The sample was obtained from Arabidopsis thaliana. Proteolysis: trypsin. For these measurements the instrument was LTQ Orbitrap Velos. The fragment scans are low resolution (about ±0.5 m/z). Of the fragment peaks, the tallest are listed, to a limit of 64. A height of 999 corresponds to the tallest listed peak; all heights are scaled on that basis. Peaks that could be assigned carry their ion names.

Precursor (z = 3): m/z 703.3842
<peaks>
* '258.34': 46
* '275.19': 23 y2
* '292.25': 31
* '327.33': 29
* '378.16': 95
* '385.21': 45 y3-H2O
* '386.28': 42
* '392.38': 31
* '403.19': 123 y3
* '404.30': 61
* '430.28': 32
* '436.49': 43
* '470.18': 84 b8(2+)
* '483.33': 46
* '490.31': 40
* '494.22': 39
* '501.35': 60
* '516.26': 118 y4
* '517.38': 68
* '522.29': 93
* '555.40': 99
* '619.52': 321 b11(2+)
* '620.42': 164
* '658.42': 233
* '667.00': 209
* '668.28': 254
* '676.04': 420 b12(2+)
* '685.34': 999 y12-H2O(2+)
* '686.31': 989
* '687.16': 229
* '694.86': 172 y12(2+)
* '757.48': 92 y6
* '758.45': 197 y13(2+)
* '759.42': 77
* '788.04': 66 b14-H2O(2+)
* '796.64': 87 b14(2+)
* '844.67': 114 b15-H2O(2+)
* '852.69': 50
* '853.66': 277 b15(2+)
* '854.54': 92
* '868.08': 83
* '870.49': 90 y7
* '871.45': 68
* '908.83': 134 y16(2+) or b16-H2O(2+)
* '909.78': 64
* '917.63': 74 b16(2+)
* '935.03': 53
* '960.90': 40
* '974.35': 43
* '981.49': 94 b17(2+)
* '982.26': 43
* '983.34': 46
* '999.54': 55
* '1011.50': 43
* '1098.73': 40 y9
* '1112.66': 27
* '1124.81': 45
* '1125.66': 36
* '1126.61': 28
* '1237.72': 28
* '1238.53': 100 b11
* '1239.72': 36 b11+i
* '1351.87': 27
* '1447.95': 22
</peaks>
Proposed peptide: YQSTLQFAAN(deam)LLLQIQQK
Match probability: 70%
Other candidates: YQSTLQ(deam)FAANLLLQIQQK (20%)
The fragments leave the site open.
Measured neutral mass: 2107.131 Da